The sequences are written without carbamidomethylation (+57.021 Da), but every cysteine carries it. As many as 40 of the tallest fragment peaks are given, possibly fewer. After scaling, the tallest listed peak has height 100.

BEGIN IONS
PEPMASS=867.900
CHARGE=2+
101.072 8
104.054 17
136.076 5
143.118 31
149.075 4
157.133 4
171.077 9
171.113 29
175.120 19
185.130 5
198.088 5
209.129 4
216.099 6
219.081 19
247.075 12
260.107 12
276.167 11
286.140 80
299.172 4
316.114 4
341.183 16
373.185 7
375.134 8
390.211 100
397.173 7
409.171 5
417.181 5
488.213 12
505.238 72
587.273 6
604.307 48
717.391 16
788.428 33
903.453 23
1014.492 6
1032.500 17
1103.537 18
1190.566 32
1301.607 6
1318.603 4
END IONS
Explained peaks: Imm-Q 101.072 | Imm-M 104.054 | a2 143.118 | internal-AI-CO 157.133 | b2 171.113 | y1 175.120 | internal-AI 185.130 | internal-QS-H2O 198.088 | internal-QS 216.099 | internal-DM-CO 219.081 | internal-DM 247.075 | internal-MQ 260.107 | y2 276.167 | b3 286.140 | internal-AED 316.114 | y3-NH3 373.185 | internal-DMQ 375.134 | y3 390.211 | b4 417.181 | y4-NH3 488.213 | y4 505.238 | y5 604.307 | y6 717.391 | y7 788.428 | y8 903.453 | y9-H2O 1014.492 | y9 1032.500 | y10 1103.537 | y11 1190.566 | y12-NH3 1301.607
Putative peptide: GLDMQSAEDAIVN[Deamidated]NTR - 95%
Chemical formula: C69H115N21O29S; Monoisotopic mass: 1733.7890 Da; Matched intensity: 91%; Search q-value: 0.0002; Protein match: Thiamine thiazole synthase (NCU06110, Q1K6I4); Position in protein: 275-290; Stretches of unproven order: G1-L2

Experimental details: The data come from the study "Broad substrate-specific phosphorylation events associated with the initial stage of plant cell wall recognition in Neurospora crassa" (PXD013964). The sample comes from Neurospora crassa. Sample details: strain: FGSC 2489; genotype: wild type; medium: Vogel's salts, pre-grown on 2% sucrose; treatment: D-xylose; dose: 2 mM; time: 2 minute. Digestion of the proteins employed trypsin. Acquisition instrument: Q Exactive.